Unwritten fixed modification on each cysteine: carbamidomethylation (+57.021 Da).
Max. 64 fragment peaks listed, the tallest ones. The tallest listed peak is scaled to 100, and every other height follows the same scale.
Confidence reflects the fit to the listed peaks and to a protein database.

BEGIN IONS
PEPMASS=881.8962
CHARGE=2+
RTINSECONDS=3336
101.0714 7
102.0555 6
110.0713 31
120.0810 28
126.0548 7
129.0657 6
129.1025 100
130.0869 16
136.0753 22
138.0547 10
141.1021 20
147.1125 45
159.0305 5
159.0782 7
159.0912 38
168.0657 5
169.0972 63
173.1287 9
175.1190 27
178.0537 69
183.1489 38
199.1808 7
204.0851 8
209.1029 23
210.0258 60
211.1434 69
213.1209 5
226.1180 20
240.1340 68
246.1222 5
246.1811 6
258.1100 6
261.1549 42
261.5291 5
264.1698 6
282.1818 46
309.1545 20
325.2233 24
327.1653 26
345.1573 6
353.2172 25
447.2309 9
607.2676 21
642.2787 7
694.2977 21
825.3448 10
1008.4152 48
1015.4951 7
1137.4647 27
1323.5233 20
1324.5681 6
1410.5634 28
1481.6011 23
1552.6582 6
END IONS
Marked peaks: y1-H2O at 129.1025 | b2 at 211.1434 | internal-PAA at 240.1340 | internal-PA at 169.0972 | y8 at 1008.4152 | b3 at 282.1818 | y1 at 147.1125 | y2 at 261.1549 | a2 at 183.1489 | immonium W at 159.0912 | y11 at 1410.5634 | y9 at 1137.4647 | internal-PAAS at 327.1653 | b4 at 353.2172 | a4 at 325.2233 | y12 at 1481.6011 | y5 at 694.2977 | y4 at 607.2676 | y10 at 1323.5233 | internal-PA-CO at 141.1021 | y1-NH3 at 130.0869 | y14++ at 825.3448 | y3 at 447.2309 | immonium Q at 101.0714 | y13 at 1552.6582 | internal-ASW at 345.1573 | immonium E at 102.0555 | b3-H2O at 264.1698 | internal-QE at 258.1100
Matches:
#1 LPAASWEGQESCWNK (99%)
Elemental formula: C77H111N21O25S
Calculated mass: 1761.7781 Da
Matched intensity: 68%
From protein: Solute carrier family 12 member 8 (SLC12A8, A0AV02)
Precursor neutral mass: 1761.778 Da

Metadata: The sample was taken from Homo sapiens. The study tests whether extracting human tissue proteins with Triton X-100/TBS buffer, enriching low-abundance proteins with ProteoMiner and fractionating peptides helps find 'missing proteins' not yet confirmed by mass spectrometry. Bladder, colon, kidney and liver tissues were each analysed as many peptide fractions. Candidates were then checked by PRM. Enzyme: trypsin. Fragmentation mode: HCD.